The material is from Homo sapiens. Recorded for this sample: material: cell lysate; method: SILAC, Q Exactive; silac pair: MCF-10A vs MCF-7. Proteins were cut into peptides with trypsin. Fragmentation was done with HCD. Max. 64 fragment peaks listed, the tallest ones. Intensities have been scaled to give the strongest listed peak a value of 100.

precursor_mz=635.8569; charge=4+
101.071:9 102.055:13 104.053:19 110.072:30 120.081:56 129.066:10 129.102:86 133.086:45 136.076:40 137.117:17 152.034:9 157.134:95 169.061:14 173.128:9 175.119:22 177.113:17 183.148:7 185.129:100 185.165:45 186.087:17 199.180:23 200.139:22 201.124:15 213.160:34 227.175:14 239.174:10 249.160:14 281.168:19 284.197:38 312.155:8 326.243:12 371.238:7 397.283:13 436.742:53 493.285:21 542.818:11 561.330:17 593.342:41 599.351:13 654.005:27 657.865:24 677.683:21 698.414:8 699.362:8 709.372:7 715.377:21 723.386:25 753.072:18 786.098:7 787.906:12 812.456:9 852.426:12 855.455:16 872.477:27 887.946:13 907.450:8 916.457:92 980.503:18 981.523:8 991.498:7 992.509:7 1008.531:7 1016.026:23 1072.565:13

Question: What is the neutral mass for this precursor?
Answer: Neutral mass: 2539.398 Da; formula: (m/z − 1.00728) × 4.

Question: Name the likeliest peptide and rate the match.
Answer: ALVILAKGAEEMETVIPVDVMRR
Certainty: confident, 99%
Competing matches: n/a

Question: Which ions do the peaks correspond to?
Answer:
101.071 → internal GA-CO
102.055 → E immonium
104.053 → M immonium
129.066 → internal GA
157.134 → a2
173.128 → internal TV-CO
175.119 → y1
185.129 → b2
185.165 → internal LV-CO
199.180 → internal IL-CO
200.139 → internal AK
201.124 → internal TV
213.160 → internal LV
227.175 → internal IL
281.168 → y4++
284.197 → b3
312.155 → internal PVD
326.243 → internal LVI
397.283 → b4
436.742 → y7++
493.285 → y8++
542.818 → y9++
561.330 → y4
593.342 → y10++
654.005 → y17+++
657.865 → y11++
677.683 → y18+++
715.377 → y19+++
723.386 → y12++
753.072 → y20+++
786.098 → y21+++
787.906 → y13++
852.426 → y14++
855.455 → y7-NH3
872.477 → y7
887.946 → y15++
907.450 → y16-H2O++
916.457 → y16++
980.503 → y17++
1016.026 → y18++
1072.565 → y19++

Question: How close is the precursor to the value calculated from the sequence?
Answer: The error is +4.7 ppm, given a calculated m/z of 635.8539.

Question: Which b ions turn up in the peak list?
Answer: b2, b3 and b4.

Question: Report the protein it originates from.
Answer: Parkinson disease protein 7 (PARK7, Q99497), residues 6 to 28.

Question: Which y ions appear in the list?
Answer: y1, y4, y7, y8, y9, y10, y11, y12, y13, y14, y15, y16, y17, y18, y19, y20 and y21.